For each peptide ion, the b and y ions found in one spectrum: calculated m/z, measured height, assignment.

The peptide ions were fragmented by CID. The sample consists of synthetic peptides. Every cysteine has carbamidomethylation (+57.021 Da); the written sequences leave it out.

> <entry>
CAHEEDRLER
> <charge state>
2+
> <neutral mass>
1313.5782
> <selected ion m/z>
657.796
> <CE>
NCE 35
| mz | INTENSITY | assignment |
| :-: | :-: | :-: |
| 232.075 | 19 | b2 |
| 304.162 | 23 | y2 |
| 369.134 | 84 | b3 |
| 417.246 | 260 | y3 |
| 449.677 | 36 | b7++ |
| 473.733 | 20 | y7++ |
| 498.177 | 243 | b4 |
| 506.219 | 53 | b8++ |
| 542.263 | 424 | y8++ |
| 570.741 | 208 | b9++ |
| 573.347 | 964 | y4 |
| 577.781 | 235 | y9++ |
| 627.219 | 631 | b5 |
| 688.374 | 113 | y5 |
| 742.246 | 999 | b6 |
| 817.416 | 155 | y6 |
| 898.347 | 99 | b7 |
| 946.459 | 42 | y7 |
| 1011.431 | 50 | b8 |
| 1083.518 | 35 | y8 |
| 1140.474 | 734 | b9 |

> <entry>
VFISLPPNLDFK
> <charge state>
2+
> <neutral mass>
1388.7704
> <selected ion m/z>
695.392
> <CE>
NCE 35
| mz | INTENSITY | assignment |
| :-: | :-: | :-: |
| 247.144 | 28 | b2 |
| 294.181 | 9 | y2 |
| 360.228 | 24 | b3 |
| 367.198 | 1 | y6++ |
| 409.208 | 5 | y3 |
| 415.724 | 6 | y7++ |
| 447.260 | 65 | b4 |
| 472.266 | 5 | y8++ |
| 522.292 | 2 | y4 |
| 560.344 | 274 | b5 |
| 572.324 | 54 | y10++ |
| 636.335 | 1 | y5 |
| 645.858 | 7 | y11++ |
| 657.397 | 5 | b6 |
| 733.388 | 11 | y6 |
| 754.450 | 1 | b7 |
| 830.441 | 999 | y7 |
| 868.493 | 3 | b8 |
| 943.525 | 41 | y8 |
| 981.577 | 5 | b9 |
| 1030.557 | 92 | y9 |
| 1096.604 | 10 | b10 |
| 1143.641 | 38 | y10 |
| 1243.672 | 5 | b11 |
| 1290.709 | 1 | y11 |

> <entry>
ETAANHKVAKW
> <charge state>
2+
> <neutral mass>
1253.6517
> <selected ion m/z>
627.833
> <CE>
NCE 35
| mz | INTENSITY | assignment |
| :-: | :-: | :-: |
| 205.097 | 25 | y1 |
| 231.098 | 11 | b2 |
| 302.135 | 43 | b3 |
| 316.200 | 15 | y5++ |
| 333.192 | 200 | y2 |
| 373.172 | 17 | b4 |
| 384.729 | 77 | y6++ |
| 404.229 | 140 | y3 |
| 426.222 | 9 | b8++ |
| 477.269 | 74 | y8++ |
| 487.215 | 33 | b5 |
| 503.298 | 203 | y4 |
| 512.788 | 298 | y9++ |
| 525.788 | 999 | b10++ |
| 563.312 | 313 | y10++ |
| 631.393 | 13 | y5 |
| 752.369 | 79 | b7 |
| 768.452 | 82 | y6 |
| 851.437 | 88 | b8 |
| 882.494 | 54 | y7 |
| 922.474 | 260 | b9 |
| 953.532 | 23 | y8 |
| 1024.569 | 38 | y9 |
| 1050.569 | 14 | b10 |

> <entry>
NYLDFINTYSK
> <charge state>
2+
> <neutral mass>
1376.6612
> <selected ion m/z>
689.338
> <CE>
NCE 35
| mz | INTENSITY | assignment |
| :-: | :-: | :-: |
| 234.145 | 42 | y2 |
| 278.114 | 298 | b2 |
| 363.195 | 10 | y6++ |
| 391.198 | 447 | b3 |
| 397.208 | 68 | y3 |
| 494.243 | 2 | y8++ |
| 498.256 | 104 | y4 |
| 506.225 | 159 | b4 |
| 550.785 | 30 | y9++ |
| 612.299 | 400 | y5 |
| 632.316 | 88 | y10++ |
| 653.293 | 147 | b5 |
| 725.383 | 311 | y6 |
| 766.377 | 184 | b6 |
| 872.451 | 337 | y7 |
| 880.420 | 49 | b7 |
| 981.468 | 47 | b8 |
| 987.478 | 906 | y8 |
| 1100.562 | 999 | y9 |
| 1144.531 | 50 | b9 |
| 1231.563 | 23 | b10 |
| 1263.626 | 2 | y10 |

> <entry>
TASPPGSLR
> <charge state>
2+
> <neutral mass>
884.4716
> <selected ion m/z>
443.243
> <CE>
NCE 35
| mz | INTENSITY | assignment |
| :-: | :-: | :-: |
| 173.092 | 187 | b2 |
| 175.119 | 9 | y1 |
| 260.124 | 120 | b3 |
| 265.158 | 31 | y5++ |
| 288.203 | 11 | y2 |
| 313.685 | 785 | y6++ |
| 357.177 | 999 | b4 |
| 357.201 | 999 | y7++ |
| 375.235 | 6 | y3 |
| 392.719 | 9 | y8++ |
| 432.257 | 19 | y4 |
| 454.230 | 3 | b5 |
| 511.251 | 3 | b6 |
| 529.309 | 100 | y5 |
| 598.283 | 4 | b7 |
| 626.362 | 346 | y6 |
| 711.367 | 4 | b8 |
| 713.394 | 542 | y7 |
| 784.431 | 4 | y8 |

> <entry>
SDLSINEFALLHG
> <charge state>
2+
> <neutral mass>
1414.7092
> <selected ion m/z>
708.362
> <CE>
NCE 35
| mz | INTENSITY | assignment |
| :-: | :-: | :-: |
| 203.066 | 3 | b2 |
| 213.098 | 109 | y2 |
| 316.150 | 98 | b3 |
| 326.182 | 84 | y3 |
| 329.190 | 1 | y6++ |
| 403.182 | 101 | b4 |
| 439.266 | 398 | y4 |
| 507.274 | 5 | y9++ |
| 510.303 | 240 | y5 |
| 516.266 | 123 | b5 |
| 550.790 | 18 | y10++ |
| 607.332 | 437 | y11++ |
| 630.309 | 61 | b6 |
| 657.372 | 399 | y6 |
| 670.846 | 267 | b12++ |
| 759.352 | 116 | b7 |
| 786.414 | 197 | y7 |
| 900.457 | 999 | y8 |
| 906.420 | 69 | b8 |
| 977.457 | 203 | b9 |
| 1013.541 | 327 | y9 |
| 1090.542 | 77 | b10 |
| 1100.573 | 461 | y10 |
| 1203.626 | 164 | b11 |
| 1213.658 | 27 | y11 |
| 1340.684 | 2 | b12 |

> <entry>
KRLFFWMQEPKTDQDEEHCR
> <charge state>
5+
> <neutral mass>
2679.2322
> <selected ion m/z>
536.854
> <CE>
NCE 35
| mz | INTENSITY | assignment |
| :-: | :-: | :-: |
| 158.074 | 2 | y3+++ |
| 168.078 | 3 | y2++ |
| 175.119 | 50 | y1 |
| 182.457 | 6 | b4+++ |
| 201.089 | 12 | y4+++ |
| 236.608 | 77 | y3++ |
| 244.103 | 20 | y5+++ |
| 273.182 | 16 | b4++ |
| 285.203 | 29 | b2 |
| 293.506 | 17 | b6+++ |
| 301.129 | 37 | y4++ |
| 325.131 | 17 | y7+++ |
| 335.150 | 93 | y2 |
| 337.186 | 15 | b7+++ |
| 346.716 | 49 | b5++ |
| 363.474 | 11 | y8+++ |
| 365.650 | 58 | y5++ |
| 397.156 | 29 | y9+++ |
| 398.287 | 26 | b3 |
| 423.164 | 53 | y6++ |
| 439.755 | 56 | b6++ |
| 439.854 | 56 | y10+++ |
| 455.238 | 44 | b10+++ |
| 472.205 | 999 | y11+++ |
| 472.209 | 999 | y3 |
| 487.193 | 107 | y7++ |
| 497.936 | 148 | b11+++ |
| 505.276 | 120 | b7++ |
| 515.220 | 209 | y12+++ |
| 531.618 | 15 | b12+++ |
| 544.707 | 24 | y8++ |
| 545.356 | 66 | b4 |
| 557.906 | 135 | y13+++ |
| 569.305 | 39 | b8++ |
| 569.961 | 288 | b13+++ |
| 595.231 | 109 | y9++ |
| 601.586 | 730 | y14+++ |
| 633.826 | 325 | b9++ |
| 650.989 | 239 | b15+++ |
| 659.278 | 82 | y10++ |
| 663.612 | 416 | y15+++ |
| 682.353 | 72 | b10++ |
| 692.424 | 131 | b5 |
| 694.003 | 92 | b16+++ |
| 707.804 | 243 | y11++ |
| 712.635 | 128 | y16+++ |
| 730.294 | 82 | y5 |
| 746.400 | 32 | b11++ |
| 761.658 | 25 | y17+++ |
| 772.326 | 89 | y12++ |
| 782.704 | 19 | b18+++ |
| 799.353 | 22 | y18+++ |
| 836.355 | 83 | y13++ |
| 845.321 | 32 | y6 |
| 851.386 | 4 | y19+++ |
| 854.437 | 31 | b13++ |
| 878.504 | 32 | b6 |
| 901.875 | 27 | y14++ |
| 918.467 | 12 | b14++ |
| 973.379 | 13 | y7 |
| 975.980 | 10 | b15++ |
| 1009.544 | 10 | b7 |
| 1040.501 | 7 | b16++ |
| 1068.449 | 2 | y16++ |
| 1088.406 | 5 | y8 |
| 1105.023 | 1 | b17++ |
| 1137.603 | 5 | b8 |
| 1189.454 | 3 | y9 |
| 1266.645 | 5 | b9 |
| 1276.576 | 1 | y19++ |

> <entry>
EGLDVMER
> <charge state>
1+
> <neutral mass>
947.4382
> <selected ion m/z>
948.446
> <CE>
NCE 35
| mz | INTENSITY | assignment |
| :-: | :-: | :-: |
| 304.162 | 2 | y2 |
| 415.182 | 16 | b4 |
| 435.202 | 35 | y3 |
| 514.251 | 12 | b5 |
| 534.270 | 999 | y4 |
| 645.291 | 16 | b6 |
| 649.297 | 41 | y5 |
| 762.381 | 24 | y6 |
| 774.334 | 26 | b7 |
| 819.403 | 539 | y7 |

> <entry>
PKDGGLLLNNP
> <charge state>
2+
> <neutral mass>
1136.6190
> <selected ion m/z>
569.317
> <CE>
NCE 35
| mz | INTENSITY | assignment |
| :-: | :-: | :-: |
| 226.155 | 7 | b2 |
| 228.116 | 33 | b5++ |
| 230.114 | 28 | y2 |
| 341.182 | 64 | b3 |
| 341.200 | 64 | b7++ |
| 344.156 | 64 | y3 |
| 455.225 | 137 | b5 |
| 457.241 | 97 | y4 |
| 511.785 | 999 | b10++ |
| 520.790 | 307 | y10++ |
| 570.325 | 5 | y5 |
| 681.393 | 192 | b7 |
| 683.409 | 21 | y6 |
| 794.477 | 171 | b8 |
| 797.452 | 37 | y8 |
| 908.520 | 114 | b9 |
| 912.479 | 38 | y9 |
| 1022.563 | 219 | b10 |
| 1040.573 | 25 | y10 |

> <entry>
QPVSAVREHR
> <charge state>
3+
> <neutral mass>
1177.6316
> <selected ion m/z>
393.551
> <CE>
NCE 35
| mz | INTENSITY | assignment |
| :-: | :-: | :-: |
| 156.593 | 11 | y2++ |
| 175.119 | 25 | y1 |
| 221.114 | 1 | y3++ |
| 226.119 | 3 | b2 |
| 299.164 | 50 | y4++ |
| 312.178 | 48 | y2 |
| 348.699 | 235 | y5++ |
| 369.716 | 34 | b7++ |
| 384.217 | 385 | y6++ |
| 427.733 | 999 | y7++ |
| 434.238 | 2 | b8++ |
| 441.220 | 22 | y3 |
| 477.267 | 296 | y8++ |
| 483.256 | 9 | b5 |
| 502.767 | 9 | b9++ |
| 582.325 | 51 | b6 |
| 696.390 | 1 | y5 |